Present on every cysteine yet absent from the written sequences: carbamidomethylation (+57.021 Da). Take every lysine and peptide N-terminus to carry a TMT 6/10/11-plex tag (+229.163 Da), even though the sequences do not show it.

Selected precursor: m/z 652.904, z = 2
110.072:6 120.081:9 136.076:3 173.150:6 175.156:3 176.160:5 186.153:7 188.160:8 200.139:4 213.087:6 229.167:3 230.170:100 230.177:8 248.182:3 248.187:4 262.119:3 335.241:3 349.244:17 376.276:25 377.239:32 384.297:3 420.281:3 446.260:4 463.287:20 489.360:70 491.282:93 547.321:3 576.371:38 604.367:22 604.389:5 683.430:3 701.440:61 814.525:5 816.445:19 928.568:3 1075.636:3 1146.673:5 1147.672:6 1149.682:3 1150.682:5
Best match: FNIPDLK (confident, 99%)
Calculated monoisotopic mass: 1303.7906 Da; Matched intensity: 84%; Protein's organism: Homo sapiens
Explained peaks: y1 at 376.276 | y2 at 489.360 | y3 at 604.389 | y4 at 701.440 | y5 at 814.525 | y6 at 928.568 | b1 at 377.239 | b2 at 491.282 | b3 at 604.367 | b5 at 816.445 | y4-H2O at 683.430 | a1 at 349.244 | a2 at 463.287 | a3 at 576.371 | internal PD at 213.087 | Imm-F at 120.081 | tag ion at 230.170

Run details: The sample was prepared from Homo sapiens. The sample: run type: fraction series; material: cells; fraction: 6. Digested with trypsin. Mass spectrometer Q Exactive HF, fragmentation HCD.